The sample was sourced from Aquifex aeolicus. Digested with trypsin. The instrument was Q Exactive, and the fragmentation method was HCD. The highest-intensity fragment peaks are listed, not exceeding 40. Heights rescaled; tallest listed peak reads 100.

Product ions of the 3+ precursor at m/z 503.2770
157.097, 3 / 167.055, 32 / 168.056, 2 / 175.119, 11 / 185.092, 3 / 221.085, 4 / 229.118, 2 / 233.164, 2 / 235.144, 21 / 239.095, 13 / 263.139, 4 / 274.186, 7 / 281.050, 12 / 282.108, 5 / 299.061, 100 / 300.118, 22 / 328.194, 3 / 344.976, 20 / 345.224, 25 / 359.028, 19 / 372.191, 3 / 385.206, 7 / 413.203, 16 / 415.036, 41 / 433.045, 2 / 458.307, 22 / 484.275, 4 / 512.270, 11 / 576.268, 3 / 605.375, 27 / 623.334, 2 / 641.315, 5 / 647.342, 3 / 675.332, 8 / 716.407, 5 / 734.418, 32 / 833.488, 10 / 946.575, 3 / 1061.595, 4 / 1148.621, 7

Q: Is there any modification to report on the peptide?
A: None.

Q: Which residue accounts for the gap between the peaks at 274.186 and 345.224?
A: Subtraction gives 71.038, which matches the residue mass of alanine (A) (71.037).

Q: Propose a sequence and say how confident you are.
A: VYPSDLVEFLAVR (0.99)

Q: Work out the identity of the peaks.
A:
* 175.119 = y1 +R
* 274.186 = y2 +V
* 345.224 = y3 +A
* 458.307 = y4 +L
* 605.375 = y5 +F
* 734.418 = y6 +E
* 833.488 = y7 +V
* 946.575 = y8 +L
* 1061.595 = y9 +D
* 1148.621 = y10 +S
* 263.139 = b2 +VY
* 675.332 = b6
* 328.194 = y3-NH3
* 716.407 = y6-H2O
* 235.144 = a2
* 647.342 = a6
* 282.108 = int PSD-H2O
* 300.118 = int PSD
* 413.203 = int PSDL
* 512.270 = int PSDLV
* 641.315 = int PSDLVE

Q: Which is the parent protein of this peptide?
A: Probable inorganic carbon transporter subunit DabA (dabA, O67026), residues 279 to 291.

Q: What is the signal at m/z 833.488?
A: That's y7 at m/z 833.488, in other words the last 7 residues (VEFLAVR), charge 1+.